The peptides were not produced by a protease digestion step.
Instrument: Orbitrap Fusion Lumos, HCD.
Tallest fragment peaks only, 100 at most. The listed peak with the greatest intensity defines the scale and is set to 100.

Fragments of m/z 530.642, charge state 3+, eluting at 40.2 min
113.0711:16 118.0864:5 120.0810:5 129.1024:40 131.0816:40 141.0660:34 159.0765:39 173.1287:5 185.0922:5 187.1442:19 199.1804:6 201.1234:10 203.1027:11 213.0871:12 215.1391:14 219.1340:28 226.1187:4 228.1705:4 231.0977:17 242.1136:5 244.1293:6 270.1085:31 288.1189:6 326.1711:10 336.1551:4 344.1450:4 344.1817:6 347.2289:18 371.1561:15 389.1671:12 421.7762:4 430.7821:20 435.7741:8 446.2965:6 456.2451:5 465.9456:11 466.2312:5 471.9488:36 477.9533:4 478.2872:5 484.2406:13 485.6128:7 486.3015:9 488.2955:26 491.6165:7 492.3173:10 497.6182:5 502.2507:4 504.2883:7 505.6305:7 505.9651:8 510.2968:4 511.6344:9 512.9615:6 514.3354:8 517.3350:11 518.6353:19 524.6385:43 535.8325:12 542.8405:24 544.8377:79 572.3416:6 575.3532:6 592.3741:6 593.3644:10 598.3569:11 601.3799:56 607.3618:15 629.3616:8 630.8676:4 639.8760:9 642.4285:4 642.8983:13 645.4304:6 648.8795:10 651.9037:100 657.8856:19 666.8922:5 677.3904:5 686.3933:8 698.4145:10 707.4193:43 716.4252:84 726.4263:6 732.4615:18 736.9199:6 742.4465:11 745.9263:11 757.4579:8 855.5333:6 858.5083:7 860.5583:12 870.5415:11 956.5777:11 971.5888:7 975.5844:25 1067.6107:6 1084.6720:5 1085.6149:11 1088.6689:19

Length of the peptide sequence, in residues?
Residue count: 15.

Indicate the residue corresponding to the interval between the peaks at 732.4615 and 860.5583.
Gap: 128.0968 | Match: lysine (K) | Residue mass: 128.0950

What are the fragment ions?
y1 +V: 118.0864
y2 +T: 219.1340
y3 +K: 347.2289
y4 +V: 446.2965
y5 +A: 517.3350
y6 +K: 645.4304
y7 +S: 732.4615
y8 +K: 860.5583
y8++: 430.7821
y9 +D: 975.5844
y9++: 488.2955
y10 +I: 1088.6689
y10++: 544.8377
y11++ +I: 601.3799
y12++ +T: 651.9037
y13++ +E: 716.4252
y13+++: 477.9533
y14+++ +T: 511.6344
b2 +GT: 159.0765
b3 +E: 288.1189
b4 +T: 389.1671
b5 +I: 502.2507
b13++: 686.3933
b14++ +T: 736.9199
y2-H2O: 201.1234
y4-NH3++: 215.1391
y8-H2O++: 421.7762
y10-H2O++: 535.8325
y11-H2O++: 592.3741
y12-H2O++: 642.8983
y13-H2O++: 707.4193
b2-H2O: 141.0660
b3-H2O: 270.1085
b4-H2O: 371.1561
b5-H2O: 484.2406
b13-H2O++: 677.3904
a2: 131.0816
prec-H2O+++: 524.6385
int. TE-CO: 203.1027
int. TE-H2O: 213.0871
int. VK: 228.1705
int. TE: 231.0977
int. DK: 244.1293
int. ETI-H2O: 326.1711
int. ETI: 344.1817
y13+++ M+1: 478.2872

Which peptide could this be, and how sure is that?
GTETIIDKSKAVKTV
Match confidence: 99%